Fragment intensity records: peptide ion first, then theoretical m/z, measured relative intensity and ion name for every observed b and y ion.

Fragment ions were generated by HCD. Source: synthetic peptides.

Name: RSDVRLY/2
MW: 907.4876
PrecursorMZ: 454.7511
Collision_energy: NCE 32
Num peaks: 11
182.08 260 y1+
244.14 40 b2+
295.17 90 y2+
307.67 390 b5++
359.17 999 b3+
364.21 60 b6++
451.27 30 y3+
458.24 170 b4+
550.33 949 y4+
665.36 80 y5+
752.39 180 y6+

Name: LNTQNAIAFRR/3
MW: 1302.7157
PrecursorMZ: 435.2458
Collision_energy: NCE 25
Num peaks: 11
175.12 30 y1+
228.13 120 b2+
275.17 20 y4++
329.18 20 b3+
331.71 20 y5++
367.23 30 y6++
424.25 170 y7++
488.28 160 y8++
538.80 999 y9++
549.33 10 y4+
595.82 779 y10++

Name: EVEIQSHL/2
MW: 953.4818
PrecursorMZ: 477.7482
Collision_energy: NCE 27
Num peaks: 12
132.10 40 y1+
229.12 240 b2+
242.63 70 y4++
269.16 440 y2+
299.17 110 y5++
356.19 699 y3+
358.16 80 b3+
413.23 20 y7++
484.25 879 y4+
597.34 669 y5+
726.38 999 y6+
825.45 40 y7+

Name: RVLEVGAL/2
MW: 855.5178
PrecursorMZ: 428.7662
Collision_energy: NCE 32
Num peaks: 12
132.10 579 y1+
203.14 150 y2+
249.66 20 b4++
256.18 20 b2+
260.16 20 y3+
299.19 30 b5++
327.70 20 b6++
369.26 50 b3+
498.30 519 b4+
597.37 140 b5+
654.39 999 b6+
725.43 629 b7+